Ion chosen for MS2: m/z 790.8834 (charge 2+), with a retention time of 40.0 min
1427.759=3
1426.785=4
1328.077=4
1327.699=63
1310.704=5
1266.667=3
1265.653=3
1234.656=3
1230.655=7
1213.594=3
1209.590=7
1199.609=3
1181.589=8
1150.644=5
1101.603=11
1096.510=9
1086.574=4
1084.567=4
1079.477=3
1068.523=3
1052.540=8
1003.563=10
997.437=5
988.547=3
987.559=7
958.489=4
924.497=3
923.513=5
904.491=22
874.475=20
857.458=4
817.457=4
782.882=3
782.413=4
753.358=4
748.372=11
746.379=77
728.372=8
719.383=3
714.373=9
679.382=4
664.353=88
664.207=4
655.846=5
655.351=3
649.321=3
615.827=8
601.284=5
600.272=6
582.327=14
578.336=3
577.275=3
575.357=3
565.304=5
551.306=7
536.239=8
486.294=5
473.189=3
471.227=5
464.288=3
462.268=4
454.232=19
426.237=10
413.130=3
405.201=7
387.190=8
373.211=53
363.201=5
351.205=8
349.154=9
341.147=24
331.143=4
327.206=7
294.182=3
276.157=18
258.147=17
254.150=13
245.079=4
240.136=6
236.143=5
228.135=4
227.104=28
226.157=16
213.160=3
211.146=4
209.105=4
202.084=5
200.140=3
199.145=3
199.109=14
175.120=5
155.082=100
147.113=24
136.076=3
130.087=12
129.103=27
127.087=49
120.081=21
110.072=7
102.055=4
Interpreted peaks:
102.055: a1
120.081: Imm-F
175.120: y1
245.079: b2
363.201: y3
413.130: b4-H2O
462.268: y4
575.357: y5
817.457: y7
904.491: y8
1003.563: y9
1150.644: y10
1265.653: y11
1266.667: y11 isotope
Match: EDADFVSNQIVTSR [0.90]
Elemental formula: C66H105N19O26; Mass error: +2.8 ppm; Intensity explained: 9%; Protein: Required for respiratory growth protein 9, mitochondrial (RRG9, P40156); Species: Saccharomyces cerevisiae; Neutral mass: 1579.752 Da
Apparently also in the isolation window: GPVPENLKPLMEEK, 2+, precursor 790.93. Ions: y1 147.113, b2 155.082, b3 254.150, y2 276.157, b4 351.205, y3 405.201, y4 536.239, y6 746.379, y7 874.475, y8 987.559, y9 1101.603, y10 1230.655, y11 1327.699

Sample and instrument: The origin of the sample is Saccharomyces cerevisiae. Conditions of this sample: material: mitochondria; genotype: fmp40 deletion; method: Orbitrap Exploris 480, DDA positive mode. Proteolysis was carried out with trypsin. Acquired with HCD fragmentation.